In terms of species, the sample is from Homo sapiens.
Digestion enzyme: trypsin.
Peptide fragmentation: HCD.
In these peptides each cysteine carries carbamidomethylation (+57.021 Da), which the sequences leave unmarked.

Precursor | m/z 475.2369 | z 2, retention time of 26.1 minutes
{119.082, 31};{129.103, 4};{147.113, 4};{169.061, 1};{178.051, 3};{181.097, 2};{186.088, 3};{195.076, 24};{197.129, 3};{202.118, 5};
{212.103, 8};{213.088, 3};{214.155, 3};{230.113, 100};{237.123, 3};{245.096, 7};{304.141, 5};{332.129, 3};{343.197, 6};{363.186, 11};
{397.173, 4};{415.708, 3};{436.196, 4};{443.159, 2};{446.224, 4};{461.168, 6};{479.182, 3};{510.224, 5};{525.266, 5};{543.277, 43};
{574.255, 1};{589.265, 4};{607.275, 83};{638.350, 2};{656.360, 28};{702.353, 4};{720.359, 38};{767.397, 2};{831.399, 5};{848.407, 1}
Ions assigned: y1-H2O = 129.103, y1 = 147.113, a2 = 202.118, b2-H2O = 212.103, b2-NH3 = 213.088, b2 = 230.113, int. PM[Oxidation] = 245.096, y5++ = 304.141, int. PM[Oxidation]S = 332.129, b3 = 343.197, y3 = 363.186, y7-H2O++ = 415.708, y4-CH4SO = 446.224, int. PM[Oxidation]SE = 461.168, y4 = 510.224, y5-CH4SO = 543.277, y5-H2O = 589.265, y5 = 607.275, y6-CH4SO = 656.360, y6-H2O = 702.353, y6 = 720.359
Call: TQIPM[Oxidation]SEK [0.99]
Mods: oxidation on M5; Error: +0.6 ppm; Matched intensity: 79%; Bond coverage: 5 of 7; Precursor neutral mass: 948.459 Da; Residues whose order the peaks leave open: T1-Q2, S6-E7